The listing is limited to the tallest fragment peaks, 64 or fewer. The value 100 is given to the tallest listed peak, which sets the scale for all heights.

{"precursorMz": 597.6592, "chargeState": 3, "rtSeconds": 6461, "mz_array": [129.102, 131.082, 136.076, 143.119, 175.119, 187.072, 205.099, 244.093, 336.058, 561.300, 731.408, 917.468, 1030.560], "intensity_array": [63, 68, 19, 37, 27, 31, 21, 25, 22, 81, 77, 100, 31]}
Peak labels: y1 (175.119); y5 (561.300); y7 (731.408); y9 (917.468); y10 (1030.560); a2 (131.082); internal GE (187.072); internal FG (205.099); internal GEG (244.093)
Candidates, best first:
#1 SATAFGILLGEGIGDTIR: highly likely, 90%
Mass error: -0.9 ppm
Bond coverage: 5 of 17
Precursor neutral mass: 1789.956 Da

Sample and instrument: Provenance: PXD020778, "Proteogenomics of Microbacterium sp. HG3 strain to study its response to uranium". This sample is of Microbacterium sp. origin. Sample details: strain: HG3. Peptides were generated by digestion with trypsin. Instrument = Q Exactive HF.